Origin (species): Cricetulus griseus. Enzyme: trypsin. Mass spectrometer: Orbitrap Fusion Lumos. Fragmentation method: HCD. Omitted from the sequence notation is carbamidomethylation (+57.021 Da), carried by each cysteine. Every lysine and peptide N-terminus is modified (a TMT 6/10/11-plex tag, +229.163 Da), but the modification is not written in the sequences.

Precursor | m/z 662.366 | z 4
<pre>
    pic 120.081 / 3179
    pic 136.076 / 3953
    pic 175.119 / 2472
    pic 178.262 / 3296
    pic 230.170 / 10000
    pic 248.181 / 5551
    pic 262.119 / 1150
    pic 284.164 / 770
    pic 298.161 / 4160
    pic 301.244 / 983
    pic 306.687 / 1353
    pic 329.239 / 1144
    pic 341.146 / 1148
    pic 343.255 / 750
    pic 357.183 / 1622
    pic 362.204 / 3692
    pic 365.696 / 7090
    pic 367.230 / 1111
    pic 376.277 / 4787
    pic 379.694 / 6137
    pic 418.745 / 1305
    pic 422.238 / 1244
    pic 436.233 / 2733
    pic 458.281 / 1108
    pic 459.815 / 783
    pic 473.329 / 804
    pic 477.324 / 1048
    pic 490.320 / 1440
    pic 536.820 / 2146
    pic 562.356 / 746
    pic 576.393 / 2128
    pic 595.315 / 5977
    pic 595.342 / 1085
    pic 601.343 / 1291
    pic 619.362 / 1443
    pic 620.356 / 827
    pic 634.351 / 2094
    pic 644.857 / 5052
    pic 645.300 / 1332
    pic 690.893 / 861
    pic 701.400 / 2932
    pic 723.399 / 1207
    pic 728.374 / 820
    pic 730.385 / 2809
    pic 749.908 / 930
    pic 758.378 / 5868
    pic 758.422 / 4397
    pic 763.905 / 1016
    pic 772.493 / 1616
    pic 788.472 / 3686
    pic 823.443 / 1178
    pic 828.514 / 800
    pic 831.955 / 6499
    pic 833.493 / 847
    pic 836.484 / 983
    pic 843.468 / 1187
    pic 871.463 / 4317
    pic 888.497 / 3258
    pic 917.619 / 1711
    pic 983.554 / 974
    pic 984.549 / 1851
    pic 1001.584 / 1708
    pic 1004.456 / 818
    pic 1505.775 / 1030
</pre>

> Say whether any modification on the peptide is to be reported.
No, there is none to report.

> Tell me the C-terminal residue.
Lysine, written K.

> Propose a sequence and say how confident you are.
HGGNYLLFNLSEQRPDVTK [99%]

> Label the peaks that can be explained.
120.081	imm(F)
136.076	imm(Y)
230.170	tag ion
262.119	int. FN
298.161	b4++
367.230	b1+
376.277	y1+
379.694	b5++
436.233	b6++
477.324	y2+
536.820	y7++
576.393	y3+
595.315	b4+
601.343	y8++
644.857	y9++
701.400	y10++
730.385	a5+
749.908	y11-NH3++
758.378	b5+
758.422	y11++
788.472	y5+
823.443	y12-NH3++
831.955	y12++
843.468	a6+
871.463	b6+
888.497	y13++
984.549	b7+

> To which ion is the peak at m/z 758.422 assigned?
That's y11++ at m/z 758.422, in other words the last 11 residues (NLSEQRPDVTK), charge 2+.

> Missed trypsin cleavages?
Missed cleavages: none.

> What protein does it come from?
Tensin-1 (A0A8C2MKQ4), residues 220 to 238; number of other genes with the same peptide: 4.